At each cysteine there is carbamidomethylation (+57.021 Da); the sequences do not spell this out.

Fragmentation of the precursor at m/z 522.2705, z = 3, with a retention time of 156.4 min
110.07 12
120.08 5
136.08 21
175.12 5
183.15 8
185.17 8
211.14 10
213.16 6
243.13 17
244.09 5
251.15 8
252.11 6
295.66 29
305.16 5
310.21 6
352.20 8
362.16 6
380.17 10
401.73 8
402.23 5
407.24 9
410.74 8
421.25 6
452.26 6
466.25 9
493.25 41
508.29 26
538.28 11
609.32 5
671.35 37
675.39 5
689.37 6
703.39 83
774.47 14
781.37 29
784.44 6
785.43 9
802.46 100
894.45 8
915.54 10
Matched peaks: 671.35 [y5] | 781.37 [b8] | 508.29 [y4] | 136.08 [imm(Y)] | 110.07 [imm(H)] | 538.28 [b5] | 407.24 [b4] | 894.45 [b9] | 251.15 [b2] | 421.25 [y3] | 784.44 [y6] | 120.08 [imm(F)] | 305.16 [b6²⁺] | 244.09 [AGD internal] | 175.12 [y1] | 609.32 [b6]
Likeliest peptide: HLGVMAGDIYSVFR (0.99)
PTMs: none
Calculated monoisotopic mass: 1563.7868 Da
Mass error: +1.8 ppm
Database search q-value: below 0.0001
Protein match: Perilipin-2 (Plin2, P43883)
Location: 343-356
Taxon: Mus musculus

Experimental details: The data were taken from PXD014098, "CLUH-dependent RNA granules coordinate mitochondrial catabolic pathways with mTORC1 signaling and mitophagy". Sample: Mus musculus. Experimental condition: material: primary hepatocytes; genotype: liver-specific Cluh knockout. Proteins were digested with trypsin. Mass spectrometer Q Exactive, fragmentation HCD.